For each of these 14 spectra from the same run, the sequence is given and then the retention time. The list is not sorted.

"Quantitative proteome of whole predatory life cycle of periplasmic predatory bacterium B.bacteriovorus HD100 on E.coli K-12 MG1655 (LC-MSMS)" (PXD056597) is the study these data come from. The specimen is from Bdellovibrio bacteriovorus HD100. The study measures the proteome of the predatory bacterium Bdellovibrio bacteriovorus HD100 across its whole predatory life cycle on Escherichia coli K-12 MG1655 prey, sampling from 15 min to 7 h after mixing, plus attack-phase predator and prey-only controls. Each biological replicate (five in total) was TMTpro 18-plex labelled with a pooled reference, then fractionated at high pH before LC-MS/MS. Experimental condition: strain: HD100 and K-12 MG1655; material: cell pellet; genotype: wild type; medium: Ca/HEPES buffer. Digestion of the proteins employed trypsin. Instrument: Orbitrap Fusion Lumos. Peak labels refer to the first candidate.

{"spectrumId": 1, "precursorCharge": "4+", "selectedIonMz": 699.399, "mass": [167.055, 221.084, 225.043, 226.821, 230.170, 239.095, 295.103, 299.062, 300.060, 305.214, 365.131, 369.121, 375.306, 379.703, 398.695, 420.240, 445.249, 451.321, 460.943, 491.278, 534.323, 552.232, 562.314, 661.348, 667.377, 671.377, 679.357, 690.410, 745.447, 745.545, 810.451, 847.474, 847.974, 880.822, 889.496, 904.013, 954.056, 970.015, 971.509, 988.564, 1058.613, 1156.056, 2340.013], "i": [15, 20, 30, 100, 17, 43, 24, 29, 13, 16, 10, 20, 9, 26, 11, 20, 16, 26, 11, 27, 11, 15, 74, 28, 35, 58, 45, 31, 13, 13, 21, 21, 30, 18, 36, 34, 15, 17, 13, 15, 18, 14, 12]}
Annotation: {"whole tag": 305.214, "y1": 451.321, "b2": 491.278, "b4-H2O": 661.348, "b4": 679.357, "y6++": 690.410, "y4": 810.451, "y9++": 847.474, "y9++ iso1": 847.974, "b6": 889.496, "y10++": 904.013, "b7": 988.564, "y13++": 1058.613}
Sequence: (tmtpro)-ADTSPLVLGQEHK(tmtpro)ETEK(tmtpro) (confident)
RT (min): 56.4

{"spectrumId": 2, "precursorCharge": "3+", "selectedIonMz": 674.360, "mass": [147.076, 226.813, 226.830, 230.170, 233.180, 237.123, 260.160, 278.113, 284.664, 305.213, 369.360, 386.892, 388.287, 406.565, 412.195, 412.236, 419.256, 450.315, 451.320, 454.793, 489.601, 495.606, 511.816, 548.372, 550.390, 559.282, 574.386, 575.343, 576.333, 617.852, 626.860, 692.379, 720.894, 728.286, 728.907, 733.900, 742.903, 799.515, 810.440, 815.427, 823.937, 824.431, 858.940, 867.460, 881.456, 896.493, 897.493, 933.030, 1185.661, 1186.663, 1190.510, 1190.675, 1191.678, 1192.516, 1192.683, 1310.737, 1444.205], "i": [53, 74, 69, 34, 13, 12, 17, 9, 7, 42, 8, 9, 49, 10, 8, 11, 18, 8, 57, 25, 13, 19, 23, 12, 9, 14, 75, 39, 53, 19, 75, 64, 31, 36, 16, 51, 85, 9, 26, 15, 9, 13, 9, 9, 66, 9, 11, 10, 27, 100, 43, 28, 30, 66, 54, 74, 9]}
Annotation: {"y1": 147.076, "y2": 260.160, "whole tag": 305.213, "b1": 419.256, "b3++": 454.793, "b4++": 511.816, "b5++": 576.333, "b6-H2O++": 617.852, "b6++": 626.860, "b7++": 692.379, "b8-H2O++": 733.900, "b8++": 742.903, "b9-H2O++": 815.427, "b9++": 824.431, "b10++": 881.456}
Sequence: (tmtpro)-NGK(tmtpro)NETMTYNIQ (confident)
RT (min): 52.7

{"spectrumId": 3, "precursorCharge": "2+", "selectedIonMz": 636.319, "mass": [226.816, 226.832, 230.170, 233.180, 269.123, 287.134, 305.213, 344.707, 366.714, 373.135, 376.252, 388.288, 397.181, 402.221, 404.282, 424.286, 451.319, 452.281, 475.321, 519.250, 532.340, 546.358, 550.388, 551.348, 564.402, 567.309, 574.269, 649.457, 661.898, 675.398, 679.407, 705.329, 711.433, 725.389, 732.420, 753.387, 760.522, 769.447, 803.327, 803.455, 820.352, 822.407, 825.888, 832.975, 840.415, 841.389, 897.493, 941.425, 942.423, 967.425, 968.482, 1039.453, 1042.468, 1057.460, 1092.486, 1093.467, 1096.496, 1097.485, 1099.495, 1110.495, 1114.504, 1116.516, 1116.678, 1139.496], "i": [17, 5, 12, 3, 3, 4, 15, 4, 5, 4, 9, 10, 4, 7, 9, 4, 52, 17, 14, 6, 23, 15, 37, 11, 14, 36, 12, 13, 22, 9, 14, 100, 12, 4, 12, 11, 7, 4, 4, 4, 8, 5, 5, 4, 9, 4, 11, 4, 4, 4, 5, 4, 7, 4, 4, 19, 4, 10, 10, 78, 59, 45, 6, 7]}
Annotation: {"y2-NH3": 287.134, "whole tag": 305.213, "a1": 424.286, "b1": 452.281, "y4": 519.250, "b2": 567.309, "y5": 705.329, "a3": 725.389, "b3": 753.387, "y6-NH3": 803.327, "y6": 820.352, "b4-H2O": 822.407, "b4": 840.415, "b5": 968.482}
Sequence: (tmtpro)-FDWSQER (confident)
RT (min): 60.0

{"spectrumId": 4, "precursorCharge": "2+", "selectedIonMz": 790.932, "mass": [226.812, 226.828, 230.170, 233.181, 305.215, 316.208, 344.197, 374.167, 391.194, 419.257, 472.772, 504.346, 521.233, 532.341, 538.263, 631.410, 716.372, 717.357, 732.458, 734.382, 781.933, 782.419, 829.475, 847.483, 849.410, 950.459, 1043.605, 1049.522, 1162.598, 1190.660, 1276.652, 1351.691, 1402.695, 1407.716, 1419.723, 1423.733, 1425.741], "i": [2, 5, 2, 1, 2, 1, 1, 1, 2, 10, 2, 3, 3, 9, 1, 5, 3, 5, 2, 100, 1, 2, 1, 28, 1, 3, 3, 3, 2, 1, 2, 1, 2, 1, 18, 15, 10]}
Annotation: {"whole tag": 305.215, "internal PVF": 344.197, "y3-NH3": 374.167, "y3": 391.194, "b1": 419.257, "a2": 504.346, "y4-NH3": 521.233, "b2": 532.341, "y4": 538.263, "b3": 631.410, "y6-H2O": 716.372, "y6-NH3": 717.357, "b4": 732.458, "y6": 734.382, "prec-H2O++": 781.933, "prec-NH3++": 782.419, "b5-H2O": 829.475, "b5": 847.483, "y7": 849.410, "y8": 950.459, "b7": 1043.605, "y9": 1049.522}
Sequence: (tmtpro)-NIVTDPVFSER (confident)
RT (min): 66.5

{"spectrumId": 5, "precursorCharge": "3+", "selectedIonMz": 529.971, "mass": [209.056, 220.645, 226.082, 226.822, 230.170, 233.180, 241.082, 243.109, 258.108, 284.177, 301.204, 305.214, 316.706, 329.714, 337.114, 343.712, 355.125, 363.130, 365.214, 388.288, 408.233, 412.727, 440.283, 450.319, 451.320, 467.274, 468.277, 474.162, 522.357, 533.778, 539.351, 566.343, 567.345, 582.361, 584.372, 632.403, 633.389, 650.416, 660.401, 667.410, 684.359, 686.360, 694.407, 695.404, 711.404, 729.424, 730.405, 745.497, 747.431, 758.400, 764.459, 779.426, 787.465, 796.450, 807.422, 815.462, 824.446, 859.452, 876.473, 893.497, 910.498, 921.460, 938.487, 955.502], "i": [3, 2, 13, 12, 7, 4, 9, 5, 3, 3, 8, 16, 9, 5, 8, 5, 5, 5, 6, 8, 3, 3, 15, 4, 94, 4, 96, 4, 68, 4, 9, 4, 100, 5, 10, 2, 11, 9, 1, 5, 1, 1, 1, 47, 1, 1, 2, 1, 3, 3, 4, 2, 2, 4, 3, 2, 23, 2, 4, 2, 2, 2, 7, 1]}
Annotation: {"internal NQ": 243.109, "internal QE": 258.108, "whole tag": 305.214, "a1": 440.283, "y1": 451.320, "b1": 468.277, "y2": 522.357, "a2": 539.351, "b2": 567.345, "y3-H2O": 632.403, "y3-NH3": 633.389, "y3": 650.416, "a3": 667.410, "b3": 695.404, "y4-NH3": 747.431, "y4": 764.459, "a4": 796.450, "b4-NH3": 807.422, "b4": 824.446, "y5-NH3": 876.473, "y5": 893.497, "a5": 910.498, "b5-NH3": 921.460, "b5": 938.487}
Sequence: (tmtpro)-YVQENQAK(tmtpro) (confident)
RT (min): 42.0

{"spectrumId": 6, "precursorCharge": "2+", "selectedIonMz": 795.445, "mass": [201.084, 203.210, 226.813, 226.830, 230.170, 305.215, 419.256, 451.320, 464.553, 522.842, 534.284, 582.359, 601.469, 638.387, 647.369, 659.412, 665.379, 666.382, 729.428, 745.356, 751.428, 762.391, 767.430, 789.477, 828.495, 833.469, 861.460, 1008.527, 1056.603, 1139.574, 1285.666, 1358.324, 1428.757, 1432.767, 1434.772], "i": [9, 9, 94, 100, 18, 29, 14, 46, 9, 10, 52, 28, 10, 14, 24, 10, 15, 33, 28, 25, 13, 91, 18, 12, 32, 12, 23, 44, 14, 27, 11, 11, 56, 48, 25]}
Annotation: {"whole tag": 305.215, "b1": 419.256, "y1": 451.320, "b2": 534.284, "y2": 582.359, "b3": 647.369, "y3": 729.428, "b4": 762.391, "y4": 828.495, "a5": 833.469, "b5": 861.460, "b6": 1008.527, "y6": 1056.603, "b7": 1139.574}
Sequence: (tmtpro)-NDIDVFMK(tmtpro) (confident)
RT (min): 75.0

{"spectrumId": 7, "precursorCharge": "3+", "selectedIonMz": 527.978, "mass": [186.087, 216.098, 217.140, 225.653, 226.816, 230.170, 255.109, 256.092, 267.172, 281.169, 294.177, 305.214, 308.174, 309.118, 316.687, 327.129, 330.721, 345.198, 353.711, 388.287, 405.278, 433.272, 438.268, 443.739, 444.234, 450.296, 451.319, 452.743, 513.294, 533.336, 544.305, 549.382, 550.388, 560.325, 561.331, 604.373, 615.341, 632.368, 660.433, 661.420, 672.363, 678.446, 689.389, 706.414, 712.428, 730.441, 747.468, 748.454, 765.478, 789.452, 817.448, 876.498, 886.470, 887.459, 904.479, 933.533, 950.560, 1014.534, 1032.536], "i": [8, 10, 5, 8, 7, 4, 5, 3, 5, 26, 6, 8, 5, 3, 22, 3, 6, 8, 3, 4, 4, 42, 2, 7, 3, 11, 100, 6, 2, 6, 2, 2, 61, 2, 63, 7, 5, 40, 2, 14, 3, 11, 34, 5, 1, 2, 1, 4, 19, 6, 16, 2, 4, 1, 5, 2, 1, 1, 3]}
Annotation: {"internal GQ": 186.087, "internal QS": 216.098, "whole tag": 305.214, "a1": 405.278, "b1": 433.272, "y5-H2O++": 438.268, "y1": 451.319, "a2": 533.336, "b2-NH3": 544.305, "y2": 550.388, "b2": 561.331, "a3": 604.373, "b3-NH3": 615.341, "b3": 632.368, "y3-H2O": 660.433, "y3-NH3": 661.420, "b4-NH3": 672.363, "y3": 678.446, "b4": 689.389, "y4-H2O": 747.468, "y4-NH3": 748.454, "y4": 765.478, "a5": 789.452, "b5": 817.448, "b6-H2O": 886.470, "b6-NH3": 887.459, "b6": 904.479, "y6-NH3": 933.533, "y6": 950.560, "b7-H2O": 1014.534, "b7": 1032.536}
Sequence: (tmtpro)-QQAGQSQVK(tmtpro) (confident)
RT (min): 33.4

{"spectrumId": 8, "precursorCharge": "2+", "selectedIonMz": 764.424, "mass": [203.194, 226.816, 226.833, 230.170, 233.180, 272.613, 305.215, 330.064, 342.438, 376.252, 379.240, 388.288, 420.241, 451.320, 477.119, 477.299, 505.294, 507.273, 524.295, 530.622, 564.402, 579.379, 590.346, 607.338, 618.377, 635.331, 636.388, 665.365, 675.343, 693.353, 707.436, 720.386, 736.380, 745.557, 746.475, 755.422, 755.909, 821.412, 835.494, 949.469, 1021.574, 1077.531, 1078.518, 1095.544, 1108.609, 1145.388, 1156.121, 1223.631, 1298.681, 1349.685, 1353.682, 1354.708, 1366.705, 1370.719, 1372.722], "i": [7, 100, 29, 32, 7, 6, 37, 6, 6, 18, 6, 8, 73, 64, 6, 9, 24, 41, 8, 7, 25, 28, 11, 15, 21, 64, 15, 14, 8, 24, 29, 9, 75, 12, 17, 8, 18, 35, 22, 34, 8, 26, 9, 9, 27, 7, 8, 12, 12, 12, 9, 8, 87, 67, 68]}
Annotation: {"whole tag": 305.215, "b1": 420.241, "y1": 451.320, "b2": 507.273, "y2": 579.379, "b3-H2O": 675.343, "b3": 693.353, "y3": 707.436, "prec-H2O++": 755.422, "prec-NH3++": 755.909, "b4": 821.412, "y4": 835.494, "b5": 949.469, "y5": 1021.574, "b6": 1077.531, "y6": 1108.609}
Sequence: (tmtpro)-DSWQQQK(tmtpro) (confident)
RT (min): 45.2

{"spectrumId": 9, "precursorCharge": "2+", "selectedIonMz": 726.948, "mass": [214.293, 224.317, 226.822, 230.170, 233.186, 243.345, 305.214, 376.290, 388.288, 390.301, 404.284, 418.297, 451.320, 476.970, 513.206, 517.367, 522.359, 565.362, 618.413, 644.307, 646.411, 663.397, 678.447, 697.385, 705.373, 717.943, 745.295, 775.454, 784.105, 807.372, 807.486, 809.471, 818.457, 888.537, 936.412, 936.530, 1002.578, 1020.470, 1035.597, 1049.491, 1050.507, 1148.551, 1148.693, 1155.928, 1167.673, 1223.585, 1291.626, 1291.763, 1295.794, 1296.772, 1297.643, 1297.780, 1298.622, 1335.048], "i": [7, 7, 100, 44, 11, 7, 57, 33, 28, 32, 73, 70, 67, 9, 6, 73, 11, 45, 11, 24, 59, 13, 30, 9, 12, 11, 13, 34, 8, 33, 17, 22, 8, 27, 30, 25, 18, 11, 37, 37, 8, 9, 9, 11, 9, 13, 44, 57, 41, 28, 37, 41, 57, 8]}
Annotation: {"whole tag": 305.214, "a1": 390.301, "b1": 418.297, "y1": 451.320, "b2": 517.367, "y2": 565.362, "a3": 618.413, "b3": 646.411, "y3": 678.447, "prec-H2O++": 717.943, "b4": 775.454, "y4": 807.486, "b5": 888.537, "y5": 936.530, "b6": 1002.578, "y6": 1035.597}
Sequence: (tmtpro)-IVEELNK(tmtpro) (confident)
RT (min): 65.3

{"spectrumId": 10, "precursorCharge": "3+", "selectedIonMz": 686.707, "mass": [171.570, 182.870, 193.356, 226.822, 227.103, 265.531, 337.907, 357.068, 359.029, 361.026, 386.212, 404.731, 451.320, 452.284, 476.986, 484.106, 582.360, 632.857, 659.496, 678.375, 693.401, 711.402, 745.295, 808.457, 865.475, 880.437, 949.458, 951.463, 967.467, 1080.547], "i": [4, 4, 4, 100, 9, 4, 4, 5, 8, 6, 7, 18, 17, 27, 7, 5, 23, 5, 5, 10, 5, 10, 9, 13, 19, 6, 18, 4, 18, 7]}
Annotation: {"internal PE": 227.103, "y4++": 404.731, "y1": 451.320, "b1": 452.284, "y2": 582.360, "b3": 678.375, "y3": 711.402, "y4": 808.457, "y5": 865.475, "b5": 880.437, "b6-H2O": 949.458, "b6": 967.467, "b7": 1080.547}
Sequence: (tmtpro)-FPESDSILGPEMK(tmtpro) (confident)
RT (min): 80.2

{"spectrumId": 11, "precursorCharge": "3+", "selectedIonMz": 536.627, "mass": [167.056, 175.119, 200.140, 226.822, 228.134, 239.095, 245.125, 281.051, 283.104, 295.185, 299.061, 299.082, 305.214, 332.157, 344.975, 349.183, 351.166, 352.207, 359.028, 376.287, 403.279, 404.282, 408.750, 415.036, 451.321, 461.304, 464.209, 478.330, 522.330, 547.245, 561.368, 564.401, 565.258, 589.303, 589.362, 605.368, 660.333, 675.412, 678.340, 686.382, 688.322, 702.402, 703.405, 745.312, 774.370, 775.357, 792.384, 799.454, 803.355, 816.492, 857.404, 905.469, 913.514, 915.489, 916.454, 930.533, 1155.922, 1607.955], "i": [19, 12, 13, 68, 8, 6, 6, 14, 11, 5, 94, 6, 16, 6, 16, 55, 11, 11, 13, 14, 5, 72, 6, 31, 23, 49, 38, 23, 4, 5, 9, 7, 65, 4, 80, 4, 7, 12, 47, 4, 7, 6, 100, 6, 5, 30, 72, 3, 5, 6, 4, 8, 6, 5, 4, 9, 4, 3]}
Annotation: {"y1": 175.119, "internal NL-CO": 200.140, "internal NL": 228.134, "y2-NH3": 245.125, "whole tag": 305.214, "y3-NH3": 332.157, "y3": 349.183, "a1": 376.287, "b1": 404.282, "b2": 461.304, "y4": 464.209, "y5-H2O": 547.245, "a3": 561.368, "y5": 565.258, "b3": 589.362, "y6-H2O": 660.333, "a4": 675.412, "y6": 678.340, "b4-NH3": 686.382, "b4": 703.405, "y7-H2O": 774.370, "y7-NH3": 775.357, "y7": 792.384, "b5": 816.492, "y8": 905.469, "b6": 930.533}
Sequence: (tmtpro)-VGQNLNLTDSSR (confident)
RT (min): 52.8

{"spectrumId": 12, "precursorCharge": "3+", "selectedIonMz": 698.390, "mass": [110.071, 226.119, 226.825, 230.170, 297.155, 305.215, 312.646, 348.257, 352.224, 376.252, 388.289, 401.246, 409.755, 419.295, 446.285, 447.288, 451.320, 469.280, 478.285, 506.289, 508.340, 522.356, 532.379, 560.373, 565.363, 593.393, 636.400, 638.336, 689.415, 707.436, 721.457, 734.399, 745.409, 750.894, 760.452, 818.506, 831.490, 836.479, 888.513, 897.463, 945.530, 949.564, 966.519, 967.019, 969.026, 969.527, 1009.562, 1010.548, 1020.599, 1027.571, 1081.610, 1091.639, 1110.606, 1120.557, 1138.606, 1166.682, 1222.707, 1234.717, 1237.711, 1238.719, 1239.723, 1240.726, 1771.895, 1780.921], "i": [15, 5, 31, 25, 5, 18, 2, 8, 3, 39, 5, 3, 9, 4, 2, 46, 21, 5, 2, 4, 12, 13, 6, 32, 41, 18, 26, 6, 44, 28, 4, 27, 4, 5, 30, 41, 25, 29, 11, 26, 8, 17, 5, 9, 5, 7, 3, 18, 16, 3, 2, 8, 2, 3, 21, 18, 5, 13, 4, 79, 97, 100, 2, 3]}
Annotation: {"Imm-H": 110.071, "internal PQA": 297.155, "whole tag": 305.215, "y5-NH3++": 401.246, "y5++": 409.755, "y1": 451.320, "y6++": 478.285, "b3": 506.289, "y2": 522.356, "y3": 593.393, "b9++": 638.336, "y4": 721.457, "b5": 734.399, "b11++": 750.894, "y5": 818.506, "b6": 897.463, "b7": 1010.548, "a8": 1110.606, "b8": 1138.606}
Sequence: (tmtpro)-SGGVEYIQHPQAAK(tmtpro) (confident)
Probably mixed in: (tmtpro)-AAIEAAGGK(tmtpro), charge 2, m/z 698.42; its peaks: b2 447.288, y2 508.340, b3 560.373, y3 565.363, y4 636.400, b4 689.415, y5 707.436, b5 760.452, b6 831.490, y6 836.479, b7 888.513, b8 945.530, y7 949.564, y8 1020.599
RT (min): 48.5

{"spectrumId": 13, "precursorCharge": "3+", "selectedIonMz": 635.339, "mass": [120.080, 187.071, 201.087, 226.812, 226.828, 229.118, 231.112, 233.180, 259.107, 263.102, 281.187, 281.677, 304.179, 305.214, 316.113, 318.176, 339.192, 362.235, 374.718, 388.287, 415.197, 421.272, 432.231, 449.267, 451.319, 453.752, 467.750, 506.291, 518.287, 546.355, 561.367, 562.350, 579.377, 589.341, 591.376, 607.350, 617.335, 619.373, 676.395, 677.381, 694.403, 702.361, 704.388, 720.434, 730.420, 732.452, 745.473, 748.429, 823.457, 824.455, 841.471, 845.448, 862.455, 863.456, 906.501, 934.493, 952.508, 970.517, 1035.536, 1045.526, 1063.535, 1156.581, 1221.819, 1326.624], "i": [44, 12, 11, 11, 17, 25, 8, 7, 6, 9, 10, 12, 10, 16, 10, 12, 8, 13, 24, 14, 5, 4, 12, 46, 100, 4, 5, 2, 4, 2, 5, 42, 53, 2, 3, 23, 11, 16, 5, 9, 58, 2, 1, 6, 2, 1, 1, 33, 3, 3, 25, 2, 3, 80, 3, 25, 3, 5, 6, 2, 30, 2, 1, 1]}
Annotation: {"Imm-F": 120.080, "internal DA": 187.071, "internal AE": 201.087, "internal LD": 229.118, "internal FD": 263.102, "y2-NH3++": 281.677, "whole tag": 305.214, "internal DAE": 316.113, "y3-NH3++": 339.192, "b1": 362.235, "internal WLD": 415.197, "a2": 421.272, "b2": 449.267, "y1": 451.319, "y2-H2O": 561.367, "y2-NH3": 562.350, "y2": 579.377, "a3": 607.350, "b3-H2O": 617.335, "y3-H2O": 676.395, "y3-NH3": 677.381, "y3": 694.403, "a4": 720.434, "b4-H2O": 730.420, "b4": 748.429, "y4-H2O": 823.457, "y4": 841.471, "b5-H2O": 845.448, "b5": 863.456, "a6": 906.501, "b6": 934.493, "y5-H2O": 952.508, "y5": 970.517, "a7": 1035.536, "b7-H2O": 1045.526, "b7": 1063.535, "y7": 1156.581}
Sequence: (tmtpro)-GSWLDAEFDQK(tmtpro) (confident)
RT (min): 77.8

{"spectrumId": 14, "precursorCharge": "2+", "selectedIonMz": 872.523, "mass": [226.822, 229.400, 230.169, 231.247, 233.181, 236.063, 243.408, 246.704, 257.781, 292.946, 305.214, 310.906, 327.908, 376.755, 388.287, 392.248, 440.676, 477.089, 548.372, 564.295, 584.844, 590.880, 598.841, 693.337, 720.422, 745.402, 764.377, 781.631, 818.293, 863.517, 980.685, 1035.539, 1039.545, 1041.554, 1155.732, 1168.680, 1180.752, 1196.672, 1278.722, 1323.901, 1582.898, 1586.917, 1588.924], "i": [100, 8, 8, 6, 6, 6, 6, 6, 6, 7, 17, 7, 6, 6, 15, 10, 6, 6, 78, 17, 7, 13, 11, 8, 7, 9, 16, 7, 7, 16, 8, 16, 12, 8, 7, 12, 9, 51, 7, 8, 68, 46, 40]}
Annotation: {"whole tag": 305.214, "b1": 392.248, "y2": 548.372, "b3": 564.295, "y5++": 590.880, "b6++": 598.841, "b4": 693.337, "b5": 764.377, "prec-H2O++": 863.517, "a6": 1168.680, "y5": 1180.752, "b6": 1196.672}
Sequence: (tmtpro)-SGDEAK(tmtpro)PK(tmtpro) (probable)
RT (min): 36.8